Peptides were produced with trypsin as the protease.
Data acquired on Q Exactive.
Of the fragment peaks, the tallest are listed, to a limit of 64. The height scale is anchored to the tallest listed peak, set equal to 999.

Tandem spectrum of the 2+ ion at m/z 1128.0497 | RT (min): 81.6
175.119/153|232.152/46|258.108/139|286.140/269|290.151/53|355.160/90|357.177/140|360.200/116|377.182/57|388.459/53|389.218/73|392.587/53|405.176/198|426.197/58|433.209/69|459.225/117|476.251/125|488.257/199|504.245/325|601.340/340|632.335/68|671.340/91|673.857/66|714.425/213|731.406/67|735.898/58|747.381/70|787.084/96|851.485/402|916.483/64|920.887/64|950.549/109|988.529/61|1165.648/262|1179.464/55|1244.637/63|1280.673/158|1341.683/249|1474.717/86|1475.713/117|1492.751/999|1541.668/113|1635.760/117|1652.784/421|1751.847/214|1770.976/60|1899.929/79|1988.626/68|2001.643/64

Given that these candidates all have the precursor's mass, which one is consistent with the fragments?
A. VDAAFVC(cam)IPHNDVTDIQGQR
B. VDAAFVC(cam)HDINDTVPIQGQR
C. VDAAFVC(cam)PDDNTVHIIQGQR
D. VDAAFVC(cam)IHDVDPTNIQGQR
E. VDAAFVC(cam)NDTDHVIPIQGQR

C. How many b and y ions does each candidate match? 11 for A, 10 for B, 16 for C, 10 for D and 11 for E.

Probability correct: 99%
What each peak is: 175.12 y1; 258.11 internal DAA; 286.14 b3; 290.15 internal AAF; 357.18 b4; 360.20 y3; 389.22 internal AAFV; 405.18 internal DAAF; 476.25 a5; 488.26 y4; 504.25 b5; 601.34 y5; 714.43 y6; 851.49 y7; 950.55 y8; 1165.65 y10; 1280.67 y11; 1475.71 y13-NH3; 1492.75 y13; 1541.67 b14; 1635.76 y14-NH3; 1652.78 y14; 1751.85 y15